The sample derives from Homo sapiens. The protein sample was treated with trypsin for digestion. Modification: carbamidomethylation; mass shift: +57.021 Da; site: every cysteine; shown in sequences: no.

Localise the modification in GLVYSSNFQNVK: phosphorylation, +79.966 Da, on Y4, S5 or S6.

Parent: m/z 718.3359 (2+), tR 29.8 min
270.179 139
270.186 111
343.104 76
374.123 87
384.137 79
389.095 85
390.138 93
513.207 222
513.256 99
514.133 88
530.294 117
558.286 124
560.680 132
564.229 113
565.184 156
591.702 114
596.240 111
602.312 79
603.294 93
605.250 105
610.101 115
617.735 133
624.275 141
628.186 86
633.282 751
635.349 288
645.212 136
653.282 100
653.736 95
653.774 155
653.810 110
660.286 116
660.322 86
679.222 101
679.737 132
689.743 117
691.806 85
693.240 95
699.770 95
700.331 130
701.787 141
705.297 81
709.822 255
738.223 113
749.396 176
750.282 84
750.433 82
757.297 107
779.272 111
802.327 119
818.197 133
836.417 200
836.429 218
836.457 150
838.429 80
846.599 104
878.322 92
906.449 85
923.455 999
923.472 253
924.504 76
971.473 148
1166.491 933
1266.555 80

The modification resides on Y4; written in full, GLVY[+79.9663]SSNFQNVK. For b4 at 513.207 and y8 at 923.455, Y4 gives a match and placement on S5 gives none. With the modification on Y4 there is a fit to b4 at 513.207, y7 at 836.429 and y8 at 923.455; with it on S6 there is not.

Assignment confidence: 99%
Annotated peaks:
- b3, 270.18
- internal VY[+79.9663], 343.10
- b4, 513.21
- y10-H2O++, 624.28
- y10++, 633.28
- y5, 635.35
- precursor-NH3++, 709.82
- y6, 749.40
- y7, 836.43
- y8-NH3, 906.45
- y8, 923.46
- y9, 1166.49